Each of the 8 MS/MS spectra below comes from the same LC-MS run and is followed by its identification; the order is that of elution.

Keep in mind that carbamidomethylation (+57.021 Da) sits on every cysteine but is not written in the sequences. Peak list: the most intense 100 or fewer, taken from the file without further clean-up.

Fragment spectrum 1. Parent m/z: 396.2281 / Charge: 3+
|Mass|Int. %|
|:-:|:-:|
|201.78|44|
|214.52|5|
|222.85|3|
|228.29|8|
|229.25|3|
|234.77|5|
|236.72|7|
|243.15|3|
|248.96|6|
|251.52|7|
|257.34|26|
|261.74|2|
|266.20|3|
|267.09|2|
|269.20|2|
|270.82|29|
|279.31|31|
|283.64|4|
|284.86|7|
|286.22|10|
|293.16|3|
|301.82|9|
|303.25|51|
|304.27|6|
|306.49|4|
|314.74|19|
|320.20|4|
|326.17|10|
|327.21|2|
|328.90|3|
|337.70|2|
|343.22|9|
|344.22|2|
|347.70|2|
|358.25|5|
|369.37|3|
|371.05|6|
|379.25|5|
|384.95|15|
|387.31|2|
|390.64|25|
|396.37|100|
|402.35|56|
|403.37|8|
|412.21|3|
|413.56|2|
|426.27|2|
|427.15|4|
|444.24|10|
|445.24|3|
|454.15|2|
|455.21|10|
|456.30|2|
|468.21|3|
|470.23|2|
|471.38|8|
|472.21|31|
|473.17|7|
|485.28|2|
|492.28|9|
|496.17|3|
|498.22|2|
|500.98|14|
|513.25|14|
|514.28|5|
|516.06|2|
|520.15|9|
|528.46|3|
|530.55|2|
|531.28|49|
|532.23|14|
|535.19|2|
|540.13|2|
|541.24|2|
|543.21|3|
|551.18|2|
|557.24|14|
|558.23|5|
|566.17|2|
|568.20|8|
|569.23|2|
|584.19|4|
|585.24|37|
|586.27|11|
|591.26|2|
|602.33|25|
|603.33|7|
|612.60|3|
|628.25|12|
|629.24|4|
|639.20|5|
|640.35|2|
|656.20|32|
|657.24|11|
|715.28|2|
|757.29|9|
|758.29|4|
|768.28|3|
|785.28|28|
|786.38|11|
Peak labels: {"303.25": "y2", "402.35": "y3", "531.28": "y4", "602.33": "y5", "301.82": "y5²⁺", "358.25": "y6²⁺", "500.98": "y8²⁺", "343.22": "b2", "472.21": "b3", "236.72": "b3²⁺", "585.24": "b4", "656.20": "b5", "785.28": "b6", "326.17": "b2-NH3", "455.21": "b3-NH3", "444.24": "a3", "201.78": "y5³⁺ or y3²⁺", "403.37": "y3 isotope", "456.30": "b3-NH3 isotope", "473.17": "b3 isotope", "532.23": "y4 isotope", "586.27": "b4 isotope", "603.33": "y5 isotope", "657.24": "b5 isotope", "786.38": "b6 isotope"}
Likeliest peptide: WRELAEVKR, probability 99%

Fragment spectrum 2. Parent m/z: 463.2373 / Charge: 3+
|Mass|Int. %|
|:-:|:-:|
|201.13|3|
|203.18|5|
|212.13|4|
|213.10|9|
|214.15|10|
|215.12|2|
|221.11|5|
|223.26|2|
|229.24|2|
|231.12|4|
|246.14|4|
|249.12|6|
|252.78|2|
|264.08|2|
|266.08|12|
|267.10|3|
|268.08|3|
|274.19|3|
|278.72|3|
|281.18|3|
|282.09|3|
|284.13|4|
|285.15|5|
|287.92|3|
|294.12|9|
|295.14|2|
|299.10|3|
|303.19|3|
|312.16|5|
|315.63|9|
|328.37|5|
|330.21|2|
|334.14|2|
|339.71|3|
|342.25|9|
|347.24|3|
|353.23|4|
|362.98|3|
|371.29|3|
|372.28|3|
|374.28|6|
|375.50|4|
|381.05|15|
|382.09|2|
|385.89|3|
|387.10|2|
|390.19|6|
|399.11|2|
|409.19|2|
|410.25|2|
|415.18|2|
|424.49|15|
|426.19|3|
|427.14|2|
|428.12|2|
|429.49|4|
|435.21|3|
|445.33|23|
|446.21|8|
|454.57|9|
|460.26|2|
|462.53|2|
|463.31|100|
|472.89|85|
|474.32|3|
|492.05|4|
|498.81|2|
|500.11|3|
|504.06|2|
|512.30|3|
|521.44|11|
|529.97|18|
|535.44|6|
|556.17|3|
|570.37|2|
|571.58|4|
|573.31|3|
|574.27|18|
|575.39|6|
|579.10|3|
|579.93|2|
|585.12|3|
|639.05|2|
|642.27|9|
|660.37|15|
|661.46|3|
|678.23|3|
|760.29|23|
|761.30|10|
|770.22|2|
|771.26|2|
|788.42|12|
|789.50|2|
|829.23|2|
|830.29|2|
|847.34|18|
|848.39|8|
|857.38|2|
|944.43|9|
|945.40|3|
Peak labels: {"303.19": "y2", "374.28": "y3", "445.33": "y4", "574.27": "y5", "760.29": "y6", "847.34": "y7", "424.49": "y7²⁺", "944.43": "y8", "472.89": "y8²⁺", "315.63": "y8³⁺", "529.97": "y9²⁺", "231.12": "b2", "330.21": "b3", "213.10": "b2-H2O", "426.19": "b4-H2O", "446.21": "y4 isotope", "575.39": "y5 isotope", "761.30": "y6 isotope", "848.39": "y7 isotope", "945.40": "y8 isotope"}
Likeliest peptide: ETVNPSWEAAKR, probability 99%

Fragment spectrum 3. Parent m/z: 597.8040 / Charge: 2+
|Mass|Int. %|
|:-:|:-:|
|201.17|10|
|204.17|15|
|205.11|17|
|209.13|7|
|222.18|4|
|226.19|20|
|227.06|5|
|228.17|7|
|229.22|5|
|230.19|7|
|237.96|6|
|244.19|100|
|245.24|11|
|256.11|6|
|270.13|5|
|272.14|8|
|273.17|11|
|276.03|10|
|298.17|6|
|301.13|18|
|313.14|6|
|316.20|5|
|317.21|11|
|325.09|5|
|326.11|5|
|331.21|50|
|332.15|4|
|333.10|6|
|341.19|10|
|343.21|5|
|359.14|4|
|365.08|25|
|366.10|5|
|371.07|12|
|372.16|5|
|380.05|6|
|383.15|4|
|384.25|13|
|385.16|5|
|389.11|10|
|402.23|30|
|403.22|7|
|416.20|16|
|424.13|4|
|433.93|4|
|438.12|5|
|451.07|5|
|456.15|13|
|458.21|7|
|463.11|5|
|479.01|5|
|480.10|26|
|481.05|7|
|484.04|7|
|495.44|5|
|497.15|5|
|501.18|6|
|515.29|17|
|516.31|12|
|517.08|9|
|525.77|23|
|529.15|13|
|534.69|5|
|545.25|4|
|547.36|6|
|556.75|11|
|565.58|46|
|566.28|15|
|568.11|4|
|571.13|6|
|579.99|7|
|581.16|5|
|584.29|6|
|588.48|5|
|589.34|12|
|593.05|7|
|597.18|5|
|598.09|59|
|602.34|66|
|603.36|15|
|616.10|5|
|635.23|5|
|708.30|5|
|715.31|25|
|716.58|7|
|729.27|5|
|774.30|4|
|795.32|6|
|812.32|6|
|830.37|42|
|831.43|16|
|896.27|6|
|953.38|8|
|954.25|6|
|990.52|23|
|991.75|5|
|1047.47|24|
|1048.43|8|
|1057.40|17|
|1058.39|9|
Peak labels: {"204.17": "y2", "317.21": "y3", "416.20": "y4", "545.25": "y5", "708.30": "y6", "953.38": "y9", "525.77": "y10²⁺", "954.25": "y9 isotope"}
Likeliest peptide: SGPGTSYEVIGK, probability 90%

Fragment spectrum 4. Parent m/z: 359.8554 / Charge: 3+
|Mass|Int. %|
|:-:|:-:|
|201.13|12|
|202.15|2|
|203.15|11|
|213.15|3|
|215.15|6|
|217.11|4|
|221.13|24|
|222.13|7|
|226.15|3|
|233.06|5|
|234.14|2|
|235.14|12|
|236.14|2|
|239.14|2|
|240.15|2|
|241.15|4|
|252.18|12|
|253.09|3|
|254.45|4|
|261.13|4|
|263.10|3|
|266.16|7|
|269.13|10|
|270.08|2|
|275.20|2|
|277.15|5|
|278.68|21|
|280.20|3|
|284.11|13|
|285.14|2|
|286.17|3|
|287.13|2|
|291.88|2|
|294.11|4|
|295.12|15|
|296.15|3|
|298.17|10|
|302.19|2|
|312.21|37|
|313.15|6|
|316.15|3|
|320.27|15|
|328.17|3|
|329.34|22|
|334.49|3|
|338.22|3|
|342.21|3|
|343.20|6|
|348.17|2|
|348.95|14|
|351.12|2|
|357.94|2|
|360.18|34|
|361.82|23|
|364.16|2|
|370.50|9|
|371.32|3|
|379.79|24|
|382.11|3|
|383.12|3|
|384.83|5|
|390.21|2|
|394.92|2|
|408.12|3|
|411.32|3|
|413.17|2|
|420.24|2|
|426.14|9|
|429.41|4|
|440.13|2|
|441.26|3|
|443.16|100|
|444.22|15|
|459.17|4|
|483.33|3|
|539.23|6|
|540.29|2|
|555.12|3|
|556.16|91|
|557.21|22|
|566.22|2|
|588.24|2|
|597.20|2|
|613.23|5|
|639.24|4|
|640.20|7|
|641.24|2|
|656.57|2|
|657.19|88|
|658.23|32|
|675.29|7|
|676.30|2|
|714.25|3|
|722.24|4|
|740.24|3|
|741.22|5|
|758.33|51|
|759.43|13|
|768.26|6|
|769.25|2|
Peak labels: {"312.21": "y2", "443.16": "y3", "556.16": "y4", "278.68": "y4²⁺", "657.19": "y5", "329.34": "y5²⁺", "758.33": "y6", "379.79": "y6²⁺", "221.13": "b2", "295.12": "y2-NH3", "426.14": "y3-NH3", "320.27": "b3 or y5-H2O²⁺", "444.22": "y3 isotope", "557.21": "y4 isotope", "658.23": "y5 isotope", "759.43": "y6 isotope"}
Likeliest peptide: GYVTTLMHR, probability 99%

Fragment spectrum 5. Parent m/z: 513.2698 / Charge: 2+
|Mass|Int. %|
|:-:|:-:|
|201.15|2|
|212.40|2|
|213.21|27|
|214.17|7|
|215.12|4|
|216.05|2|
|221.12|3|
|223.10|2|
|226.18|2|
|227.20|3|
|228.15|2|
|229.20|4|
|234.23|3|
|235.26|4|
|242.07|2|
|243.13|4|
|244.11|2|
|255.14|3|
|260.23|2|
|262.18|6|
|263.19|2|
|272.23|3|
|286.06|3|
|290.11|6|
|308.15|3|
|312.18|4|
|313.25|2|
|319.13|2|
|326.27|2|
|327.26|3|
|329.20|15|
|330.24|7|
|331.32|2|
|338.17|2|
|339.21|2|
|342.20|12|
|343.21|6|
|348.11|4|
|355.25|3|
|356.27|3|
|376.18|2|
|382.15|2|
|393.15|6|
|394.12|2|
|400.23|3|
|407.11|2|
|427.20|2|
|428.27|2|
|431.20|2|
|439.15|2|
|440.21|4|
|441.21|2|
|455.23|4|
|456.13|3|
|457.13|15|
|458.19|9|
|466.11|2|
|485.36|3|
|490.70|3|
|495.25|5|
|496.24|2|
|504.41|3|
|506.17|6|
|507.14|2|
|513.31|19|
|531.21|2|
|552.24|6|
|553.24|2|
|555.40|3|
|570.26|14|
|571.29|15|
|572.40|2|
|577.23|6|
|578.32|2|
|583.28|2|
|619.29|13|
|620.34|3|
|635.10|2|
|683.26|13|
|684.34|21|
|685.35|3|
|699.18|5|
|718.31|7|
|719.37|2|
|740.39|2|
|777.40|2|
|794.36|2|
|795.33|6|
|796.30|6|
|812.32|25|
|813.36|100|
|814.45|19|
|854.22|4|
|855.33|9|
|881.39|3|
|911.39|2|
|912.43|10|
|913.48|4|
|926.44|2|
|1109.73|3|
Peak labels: {"262.18": "y2", "393.15": "y3", "506.17": "y4", "619.29": "y5", "718.31": "y6", "881.39": "y7", "308.15": "b3", "407.11": "b4", "290.11": "b3-H2O", "394.12": "y3 isotope", "507.14": "y4 isotope", "620.34": "y5 isotope", "719.37": "y6 isotope"}
Likeliest peptide: GSYVLLMDK, probability 90%

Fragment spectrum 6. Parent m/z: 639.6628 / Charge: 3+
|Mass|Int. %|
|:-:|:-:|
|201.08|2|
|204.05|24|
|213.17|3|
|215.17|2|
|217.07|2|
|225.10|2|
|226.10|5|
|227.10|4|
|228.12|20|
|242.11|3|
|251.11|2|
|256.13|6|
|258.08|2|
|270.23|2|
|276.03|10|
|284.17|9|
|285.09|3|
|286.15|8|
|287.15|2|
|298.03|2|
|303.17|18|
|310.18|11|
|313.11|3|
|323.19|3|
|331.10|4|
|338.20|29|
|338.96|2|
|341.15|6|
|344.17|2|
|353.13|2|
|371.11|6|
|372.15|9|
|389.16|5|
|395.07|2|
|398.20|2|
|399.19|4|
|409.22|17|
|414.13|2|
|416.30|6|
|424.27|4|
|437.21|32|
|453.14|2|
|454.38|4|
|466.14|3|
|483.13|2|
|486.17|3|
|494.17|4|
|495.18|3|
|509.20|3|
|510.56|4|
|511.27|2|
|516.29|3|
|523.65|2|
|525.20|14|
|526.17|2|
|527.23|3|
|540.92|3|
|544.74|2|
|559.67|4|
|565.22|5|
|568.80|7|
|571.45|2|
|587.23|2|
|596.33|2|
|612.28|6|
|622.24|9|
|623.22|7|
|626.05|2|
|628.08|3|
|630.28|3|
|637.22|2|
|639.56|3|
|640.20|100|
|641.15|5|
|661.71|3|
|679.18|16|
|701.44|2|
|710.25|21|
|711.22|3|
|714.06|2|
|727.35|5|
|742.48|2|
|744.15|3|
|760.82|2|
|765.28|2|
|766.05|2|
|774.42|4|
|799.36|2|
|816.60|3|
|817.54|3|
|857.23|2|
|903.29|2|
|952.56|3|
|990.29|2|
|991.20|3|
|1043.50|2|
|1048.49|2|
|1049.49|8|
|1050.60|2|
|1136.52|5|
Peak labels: {"303.17": "y2", "1043.50": "y9", "679.18": "y12²⁺", "816.60": "y15²⁺", "286.15": "b3", "466.14": "b10²⁺", "258.08": "a3"}
Likeliest peptide: DGLFGAPSEGEIENVVKR, probability 90%

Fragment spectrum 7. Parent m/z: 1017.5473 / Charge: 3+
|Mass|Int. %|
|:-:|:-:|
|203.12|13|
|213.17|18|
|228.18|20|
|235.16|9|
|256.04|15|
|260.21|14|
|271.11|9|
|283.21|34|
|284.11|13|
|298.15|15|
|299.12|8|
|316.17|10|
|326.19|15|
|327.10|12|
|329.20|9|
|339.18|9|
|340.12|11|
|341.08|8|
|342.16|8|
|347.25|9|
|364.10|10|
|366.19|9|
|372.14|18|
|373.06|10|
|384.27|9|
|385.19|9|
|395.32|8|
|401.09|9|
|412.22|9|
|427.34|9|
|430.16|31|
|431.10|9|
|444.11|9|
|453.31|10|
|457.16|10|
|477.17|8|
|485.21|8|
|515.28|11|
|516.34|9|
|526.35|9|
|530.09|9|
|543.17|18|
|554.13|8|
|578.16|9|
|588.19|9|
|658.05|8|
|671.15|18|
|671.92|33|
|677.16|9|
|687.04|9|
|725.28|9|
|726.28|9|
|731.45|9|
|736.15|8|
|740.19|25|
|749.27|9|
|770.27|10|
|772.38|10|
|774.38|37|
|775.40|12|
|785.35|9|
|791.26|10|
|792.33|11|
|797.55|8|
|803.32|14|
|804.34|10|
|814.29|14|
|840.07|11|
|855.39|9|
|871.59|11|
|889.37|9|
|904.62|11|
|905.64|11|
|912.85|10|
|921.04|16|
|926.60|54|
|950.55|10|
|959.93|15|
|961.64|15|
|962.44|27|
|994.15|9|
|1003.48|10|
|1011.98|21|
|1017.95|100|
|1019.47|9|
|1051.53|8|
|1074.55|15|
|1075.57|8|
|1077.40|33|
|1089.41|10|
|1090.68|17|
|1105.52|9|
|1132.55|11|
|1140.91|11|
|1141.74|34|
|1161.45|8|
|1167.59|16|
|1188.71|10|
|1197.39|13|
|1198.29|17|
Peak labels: {"444.11": "y4", "588.19": "y6", "774.38": "y8", "889.37": "y9", "1003.48": "y10", "1074.55": "y11", "671.15": "y14²⁺", "740.19": "y15²⁺", "840.07": "y17²⁺", "962.44": "y19²⁺", "1077.40": "y21²⁺", "203.12": "b2", "316.17": "b3", "430.16": "b4", "543.17": "b5", "770.27": "b7", "855.39": "b15²⁺", "298.15": "b3-H2O", "431.10": "b4 isotope", "775.40": "y8 isotope", "1075.57": "y11 isotope"}
Likeliest peptide: TTLNINIKTEPFSLHPGLANDSVSGGVIR, probability 99%

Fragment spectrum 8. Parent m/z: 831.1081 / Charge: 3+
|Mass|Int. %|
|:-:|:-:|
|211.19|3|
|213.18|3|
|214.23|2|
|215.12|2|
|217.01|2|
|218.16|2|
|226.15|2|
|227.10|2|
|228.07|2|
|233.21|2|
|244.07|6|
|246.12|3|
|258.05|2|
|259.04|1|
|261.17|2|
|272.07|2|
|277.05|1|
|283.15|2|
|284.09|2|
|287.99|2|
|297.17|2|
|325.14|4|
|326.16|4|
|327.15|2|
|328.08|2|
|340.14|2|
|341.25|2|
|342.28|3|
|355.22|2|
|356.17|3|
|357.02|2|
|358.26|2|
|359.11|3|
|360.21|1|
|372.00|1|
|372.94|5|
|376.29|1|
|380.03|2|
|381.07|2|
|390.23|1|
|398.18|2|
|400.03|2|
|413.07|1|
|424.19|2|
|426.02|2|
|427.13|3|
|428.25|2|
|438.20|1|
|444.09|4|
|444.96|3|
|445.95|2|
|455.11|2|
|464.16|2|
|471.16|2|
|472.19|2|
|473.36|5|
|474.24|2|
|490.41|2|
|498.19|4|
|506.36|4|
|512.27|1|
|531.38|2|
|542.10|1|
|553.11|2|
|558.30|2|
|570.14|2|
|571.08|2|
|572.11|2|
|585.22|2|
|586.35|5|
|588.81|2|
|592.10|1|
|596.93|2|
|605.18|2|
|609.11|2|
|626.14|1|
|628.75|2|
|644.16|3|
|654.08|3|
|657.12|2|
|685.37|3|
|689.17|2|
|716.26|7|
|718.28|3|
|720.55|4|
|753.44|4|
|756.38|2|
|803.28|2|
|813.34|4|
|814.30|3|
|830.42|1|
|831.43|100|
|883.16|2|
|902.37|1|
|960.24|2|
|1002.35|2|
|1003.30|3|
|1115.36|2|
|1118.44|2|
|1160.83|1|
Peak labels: {"246.12": "y2", "359.11": "y3", "644.16": "y6", "1002.35": "y9", "720.55": "y13²⁺", "813.34": "y15²⁺", "244.07": "b2", "372.94": "b3", "444.09": "b4", "654.08": "b6", "753.44": "b7", "228.07": "y2-H2O", "426.02": "b4-H2O"}
Likeliest peptide: NEEAPLVNGQPVQLTEQGIDLVK, probability 99%

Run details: Sample species: Bacillus subtilis subsp. subtilis NCIB 3610 = ATCC 6051 = DSM 10. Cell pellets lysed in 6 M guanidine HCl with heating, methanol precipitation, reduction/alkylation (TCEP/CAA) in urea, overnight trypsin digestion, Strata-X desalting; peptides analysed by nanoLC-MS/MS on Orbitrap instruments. Sample conditions: strain: NCIB 3610; material: pellicle biofilm cells; time: 32 h. Protein digestion was performed with trypsin. Frag. method: HCD. Fragment m/z values are accurate only to about 0.5.